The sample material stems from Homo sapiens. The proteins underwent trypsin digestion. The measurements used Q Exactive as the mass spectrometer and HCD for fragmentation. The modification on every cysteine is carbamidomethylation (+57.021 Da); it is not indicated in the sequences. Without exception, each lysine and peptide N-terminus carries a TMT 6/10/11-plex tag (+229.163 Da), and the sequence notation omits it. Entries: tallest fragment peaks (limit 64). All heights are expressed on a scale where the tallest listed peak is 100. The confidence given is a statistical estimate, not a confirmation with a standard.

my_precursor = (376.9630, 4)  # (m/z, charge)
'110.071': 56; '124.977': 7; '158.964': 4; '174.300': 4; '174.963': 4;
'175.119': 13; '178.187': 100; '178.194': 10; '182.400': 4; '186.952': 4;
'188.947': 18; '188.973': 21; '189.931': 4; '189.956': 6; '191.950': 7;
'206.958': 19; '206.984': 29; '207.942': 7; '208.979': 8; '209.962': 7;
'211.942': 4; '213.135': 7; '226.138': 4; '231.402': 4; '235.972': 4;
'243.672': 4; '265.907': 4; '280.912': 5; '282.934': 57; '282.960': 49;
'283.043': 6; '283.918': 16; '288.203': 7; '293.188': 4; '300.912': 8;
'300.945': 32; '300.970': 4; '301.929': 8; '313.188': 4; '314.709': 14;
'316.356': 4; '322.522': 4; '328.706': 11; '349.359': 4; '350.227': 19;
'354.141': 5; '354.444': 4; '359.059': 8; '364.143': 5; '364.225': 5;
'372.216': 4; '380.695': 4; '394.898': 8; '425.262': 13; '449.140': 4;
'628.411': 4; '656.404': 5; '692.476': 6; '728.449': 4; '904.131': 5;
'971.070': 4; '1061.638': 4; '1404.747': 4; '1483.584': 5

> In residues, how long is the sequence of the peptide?
The peptide is 11 residues long.

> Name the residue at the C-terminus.
R (arginine).

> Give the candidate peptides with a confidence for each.
RQAAAHTDHLR, probability 98%

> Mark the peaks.
110.071 is immonium H, 175.119 is y1, 425.262 is y3, 328.706 is b4(2+), 288.203 is y2, 213.135 is y3(2+), 364.225 is b5(2+), 656.404 is b4, 322.522 is b7(3+), 628.411 is a4, 380.695 is y6-H2O(2+), 293.188 is b3(2+)

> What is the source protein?
MICOS complex subunit MIC60 (IMMT, Q16891), residues 485 to 495.

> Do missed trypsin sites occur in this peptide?
The enzyme failed to cut after R1, giving a count of 1.

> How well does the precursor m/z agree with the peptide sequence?
The expected m/z is 376.9628, making the error +0.5 ppm.

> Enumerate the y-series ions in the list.
y1, y2 and y3.